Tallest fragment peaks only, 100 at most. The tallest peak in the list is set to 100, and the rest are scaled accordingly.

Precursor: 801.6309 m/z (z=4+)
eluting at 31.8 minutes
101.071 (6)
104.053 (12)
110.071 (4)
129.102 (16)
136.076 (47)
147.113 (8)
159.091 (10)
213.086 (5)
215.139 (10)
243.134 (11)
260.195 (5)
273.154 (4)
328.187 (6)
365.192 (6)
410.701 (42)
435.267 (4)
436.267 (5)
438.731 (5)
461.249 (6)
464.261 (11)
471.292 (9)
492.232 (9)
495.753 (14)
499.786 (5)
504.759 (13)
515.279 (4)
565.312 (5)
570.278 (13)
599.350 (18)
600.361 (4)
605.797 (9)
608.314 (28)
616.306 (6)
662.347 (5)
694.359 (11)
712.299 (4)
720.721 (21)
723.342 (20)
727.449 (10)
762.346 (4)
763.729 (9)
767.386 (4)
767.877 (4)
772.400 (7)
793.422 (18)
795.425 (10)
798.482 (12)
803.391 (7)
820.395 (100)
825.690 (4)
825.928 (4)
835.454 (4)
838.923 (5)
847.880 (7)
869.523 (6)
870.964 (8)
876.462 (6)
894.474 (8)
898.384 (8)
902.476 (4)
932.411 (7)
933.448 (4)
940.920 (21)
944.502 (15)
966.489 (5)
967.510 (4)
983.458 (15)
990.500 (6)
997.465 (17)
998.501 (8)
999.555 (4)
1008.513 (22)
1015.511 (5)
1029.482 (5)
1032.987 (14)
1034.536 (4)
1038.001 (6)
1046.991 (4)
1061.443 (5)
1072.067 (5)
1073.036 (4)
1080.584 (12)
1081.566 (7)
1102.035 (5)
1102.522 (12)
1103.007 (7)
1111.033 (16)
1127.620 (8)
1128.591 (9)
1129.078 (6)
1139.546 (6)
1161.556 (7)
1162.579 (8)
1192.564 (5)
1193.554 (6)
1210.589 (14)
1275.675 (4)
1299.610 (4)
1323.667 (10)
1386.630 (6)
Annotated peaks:
mz,ion
461.249,y4
608.314,y5 +F
723.342,y6 +D
820.395,y7 +P
410.701,y7 2+
983.458,y8 +Y
492.232,y8 2+
1299.610,y11 +STQ
1386.630,y12 +S
762.346,y13 2+ +H
847.880,y15 2+ +GN
940.920,y16 2+ +W
997.465,y17 2+ +I
1032.987,y18 2+ +A
365.192,b4
464.261,b5 +V
565.312,b6 +T
694.359,b7 +E
793.422,b8 +V
894.474,b9 +T
1008.513,b10 +N
504.759,b10 2+
1139.546,b11 +M
570.278,b11 2+
1210.589,b12 +A
605.797,b12 2+
1323.667,b13 +I
662.347,b13 2+
1046.991,b20 2+
1111.033,b21 2+ +Q
1192.564,b22 2+ +Y
932.411,y16-NH3 2+
876.462,b9-H2O
438.731,b9-H2O 2+
990.500,b10-H2O
495.753,b10-H2O 2+
1193.554,b12-NH3
1038.001,b20-H2O 2+
1102.035,b21-H2O 2+
1102.522,b21-NH3 2+
101.071,a2
436.267,a5
213.086,int. PD
104.053,imm. M
110.071,imm. H
136.076,imm. Y
159.091,imm. W
Top hit: AGVHVTEVTNMAIWGNHSSTQYPDFTNAR
Reliability: near certain
Precursor mass error: +1.7 ppm
Intensity explained: 62%
Bonds covered: 20 of 28
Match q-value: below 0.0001
Protein: Malate dehydrogenase (mdh, B2UKY5)
Position in protein: 171-199
Species: Akkermansia muciniphila
Neutral mass: 3202.494 Da
Residues whose order the peaks leave open: A1-H4, G15-N16, S19-T20, T26-R29
Probable second peptide in the scan: IESGKFAKDWLEEAAKGAPNLK (3+), giving y1 147.113, b2 243.134, y2 260.195, y4 471.292, b5 515.279, y6 599.350, y7 727.449, y8 798.482, y9 869.523, b11 1275.675

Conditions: The sample originates from Akkermansia muciniphila ATCC BAA-835. Recorded for this sample: strain: MucT (ATCC BAA-835); material: cells; medium: basal medium; treatment: vehicle control; time: 12 h. Digestion of the proteins employed trypsin. Spectra were acquired by HCD fragmentation; the instrument was Orbitrap Exploris 480.